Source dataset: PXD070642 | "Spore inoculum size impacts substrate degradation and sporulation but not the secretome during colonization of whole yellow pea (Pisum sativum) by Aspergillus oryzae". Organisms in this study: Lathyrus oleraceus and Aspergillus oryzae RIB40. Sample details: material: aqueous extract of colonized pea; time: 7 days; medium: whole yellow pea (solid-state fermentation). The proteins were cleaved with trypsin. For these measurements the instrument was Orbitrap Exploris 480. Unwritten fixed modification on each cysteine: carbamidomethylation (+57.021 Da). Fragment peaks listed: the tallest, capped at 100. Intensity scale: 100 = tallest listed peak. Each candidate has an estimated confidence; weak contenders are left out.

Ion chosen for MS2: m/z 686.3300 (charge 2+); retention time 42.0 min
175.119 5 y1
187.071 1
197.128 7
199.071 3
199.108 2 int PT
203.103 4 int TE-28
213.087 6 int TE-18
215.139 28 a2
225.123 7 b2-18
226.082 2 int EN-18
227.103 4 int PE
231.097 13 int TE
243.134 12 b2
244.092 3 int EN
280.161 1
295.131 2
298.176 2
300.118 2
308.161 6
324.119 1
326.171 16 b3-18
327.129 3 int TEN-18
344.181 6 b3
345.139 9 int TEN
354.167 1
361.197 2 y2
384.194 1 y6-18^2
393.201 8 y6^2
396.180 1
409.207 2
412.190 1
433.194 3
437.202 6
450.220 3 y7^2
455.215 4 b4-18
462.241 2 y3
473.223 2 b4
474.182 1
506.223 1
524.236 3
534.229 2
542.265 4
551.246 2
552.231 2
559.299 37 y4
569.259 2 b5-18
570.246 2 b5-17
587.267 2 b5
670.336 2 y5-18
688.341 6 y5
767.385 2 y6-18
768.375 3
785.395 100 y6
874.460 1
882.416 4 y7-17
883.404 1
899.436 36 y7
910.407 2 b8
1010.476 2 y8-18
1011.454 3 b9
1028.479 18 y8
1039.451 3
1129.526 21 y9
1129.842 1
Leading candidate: ELTENPEPTWR 99%
Modified residues: none
Elemental formula: C60H90N16O21
Calculated monoisotopic mass: 1370.6466 Da
Matched intensity: 86%
Cleavages seen: 9 of 10
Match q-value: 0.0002
Protein: D-xylose reductase [NAD(P)H] (AO090003001045, Q2UJW6)
Observed mass: 1370.645 Da
Order not fixed by the main ion series: E1-L2